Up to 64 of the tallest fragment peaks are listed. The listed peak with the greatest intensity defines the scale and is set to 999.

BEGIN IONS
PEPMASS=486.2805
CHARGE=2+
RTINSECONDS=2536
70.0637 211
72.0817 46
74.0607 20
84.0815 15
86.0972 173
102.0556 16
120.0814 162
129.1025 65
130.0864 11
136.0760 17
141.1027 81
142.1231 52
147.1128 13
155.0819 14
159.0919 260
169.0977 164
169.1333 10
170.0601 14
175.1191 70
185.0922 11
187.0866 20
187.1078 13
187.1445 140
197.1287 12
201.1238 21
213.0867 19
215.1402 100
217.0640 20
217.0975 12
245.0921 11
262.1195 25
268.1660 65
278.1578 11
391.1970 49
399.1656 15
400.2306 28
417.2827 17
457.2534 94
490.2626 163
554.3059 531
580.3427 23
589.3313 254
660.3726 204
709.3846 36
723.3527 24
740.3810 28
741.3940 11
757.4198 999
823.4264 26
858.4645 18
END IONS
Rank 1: ITPAVVSER, 99%
PTMs: none
Intensity explained: 64%
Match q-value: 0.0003
Protein match: Small ribosomal subunit protein eS25 (RPS25, P62851)
Residues: 68-76
Taxon: Homo sapiens
Observed mass: 970.546 Da
Assigned peaks: {"175.1191": "y1 +R", "391.1970": "y3 +SE", "490.2626": "y4 +V", "589.3313": "y5 +V", "660.3726": "y6 +A", "757.4198": "y7 +P", "858.4645": "y8 +T", "215.1402": "b2 +IT", "740.3810": "y7-NH3", "197.1287": "b2-H2O", "187.1445": "a2", "141.1027": "internal PA-CO", "169.0977": "internal PA", "187.1078": "internal VS", "268.1660": "internal PAV", "70.0637": "imm P", "72.0817": "imm V", "74.0607": "imm T", "86.0972": "imm L/I", "102.0556": "imm E"}

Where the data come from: The sample comes from Homo sapiens. The sample: extract: MHC class I immunoprecipitated peptides. The experiment did not involve protease digestion of the sample. Acquisition was done on orbitrap.